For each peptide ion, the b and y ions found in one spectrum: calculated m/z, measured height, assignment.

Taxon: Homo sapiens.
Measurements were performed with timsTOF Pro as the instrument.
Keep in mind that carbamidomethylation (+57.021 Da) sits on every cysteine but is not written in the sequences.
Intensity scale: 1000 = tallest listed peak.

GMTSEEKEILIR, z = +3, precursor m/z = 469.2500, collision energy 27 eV
- (382.168, 732) = b7²⁺
- (401.287, 601) = y3
- (450.779, 686) = y7²⁺
- (514.371, 765) = y4
- (558.817, 994) = y9²⁺
- (609.340, 758) = y10²⁺
- (616.316, 451) = b11²⁺
- (643.414, 516) = y5
- (674.861, 562) = y11²⁺
- (763.329, 634) = b7
- (771.509, 680) = y6
- (892.372, 301) = b8
- (900.551, 751) = y7
- (1029.594, 1000) = y8
- (1116.626, 242) = y9

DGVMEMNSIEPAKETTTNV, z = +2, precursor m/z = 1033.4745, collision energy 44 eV
- (403.165, 416) = b4
- (434.225, 1000) = y4
- (777.291, 342) = b7
- (792.410, 248) = y7
- (864.323, 282) = b8
- (960.500, 411) = y9
- (1089.542, 238) = y10
- (1106.449, 272) = b10
- (1202.626, 173) = y11
- (1274.539, 124) = b12
- (1289.658, 292) = y12
- (1403.701, 446) = y13
- (1534.742, 257) = y14

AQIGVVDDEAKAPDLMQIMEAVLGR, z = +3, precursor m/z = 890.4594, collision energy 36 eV
- (313.187, 545) = b3
- (370.208, 967) = b4
- (469.277, 694) = b5
- (515.330, 678) = y5
- (568.345, 595) = b6
- (599.309, 992) = b12²⁺
- (630.844, 917) = y11²⁺
- (644.373, 372) = y6
- (761.891, 752) = b15²⁺
- (775.413, 950) = y7
- (827.411, 645) = b16²⁺
- (888.497, 636) = y8
- (891.441, 529) = b17²⁺
- (947.983, 884) = b18²⁺
- (1016.556, 413) = y9
- (1051.516, 554) = y19²⁺
- (1101.051, 1000) = y20²⁺
- (1179.096, 942) = y22²⁺

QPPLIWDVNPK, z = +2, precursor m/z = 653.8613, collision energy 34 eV
- (457.277, 449) = y4
- (572.304, 324) = y5
- (758.383, 1000) = y6
- (871.467, 49) = y7
- (1081.604, 960) = y9

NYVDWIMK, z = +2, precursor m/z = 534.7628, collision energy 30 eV
- (377.182, 615) = b3
- (391.237, 397) = y3
- (577.317, 410) = y4
- (692.344, 218) = y5
- (791.372, 455) = b6
- (791.412, 1000) = y6
- (954.475, 327) = y7

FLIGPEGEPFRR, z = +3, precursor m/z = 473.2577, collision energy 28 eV
- (261.160, 622) = b2
- (381.206, 442) = y6²⁺
- (494.254, 359) = y8²⁺
- (522.765, 728) = y9²⁺
- (575.341, 320) = y4
- (579.307, 1000) = y10²⁺
- (704.384, 170) = y5
- (890.448, 44) = y7

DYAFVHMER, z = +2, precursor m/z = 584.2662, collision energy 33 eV
- (279.098, 1000) = b2
- (350.135, 246) = b3
- (435.202, 425) = y3
- (572.261, 665) = y4
- (671.329, 559) = y5
- (818.398, 285) = y6
- (889.435, 212) = y7

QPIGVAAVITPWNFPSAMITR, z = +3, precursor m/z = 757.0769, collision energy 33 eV
- (388.210, 1000) = y7²⁺
- (566.330, 599) = b6
- (591.328, 527) = y5
- (611.805, 914) = y10²⁺
- (637.367, 795) = b7
- (660.332, 897) = y11²⁺
- (678.360, 834) = y6
- (710.856, 708) = y12²⁺
- (736.435, 708) = b8
- (775.413, 779) = y7
- (849.519, 708) = b9
- (922.482, 362) = y8
- (950.567, 299) = b10
- (966.014, 331) = y18²⁺
- (1036.524, 677) = y9
- (1222.604, 220) = y10
- (1319.656, 488) = y11

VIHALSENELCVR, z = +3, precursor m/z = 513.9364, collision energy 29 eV
- (274.155, 529) = y4²⁺
- (274.187, 315) = y2
- (350.219, 393) = b3
- (375.711, 304) = b7²⁺
- (421.256, 345) = b4
- (434.218, 532) = y3
- (534.340, 276) = b5
- (547.302, 1000) = y4
- (621.372, 184) = b6
- (676.345, 387) = y5
- (750.414, 187) = b7
- (790.388, 329) = y6
- (864.457, 106) = b8
- (993.500, 234) = b9
- (1190.583, 145) = y10

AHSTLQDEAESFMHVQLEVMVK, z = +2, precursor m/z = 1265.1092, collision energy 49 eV
- (510.267, 641) = b5
- (638.326, 1000) = b6
- (718.417, 629) = y6
- (753.353, 989) = b7
- (846.475, 540) = y7

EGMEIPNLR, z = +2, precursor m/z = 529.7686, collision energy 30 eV
- (288.203, 398) = y2
- (318.112, 236) = b3
- (447.154, 450) = b4
- (612.383, 1000) = y5
- (741.425, 30) = y6
- (771.334, 247) = b7

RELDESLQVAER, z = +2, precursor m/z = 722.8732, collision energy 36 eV
- (643.305, 936) = b5
- (802.442, 649) = y7
- (931.484, 1000) = y8
- (971.479, 585) = b8
- (1046.511, 479) = y9
- (1270.627, 394) = b11
- (1288.638, 500) = y11

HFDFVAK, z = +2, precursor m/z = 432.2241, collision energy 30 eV
- (218.150, 776) = y2
- (285.135, 960) = b2
- (400.162, 988) = b3
- (464.287, 517) = y4
- (547.230, 1000) = b4
- (646.298, 667) = b5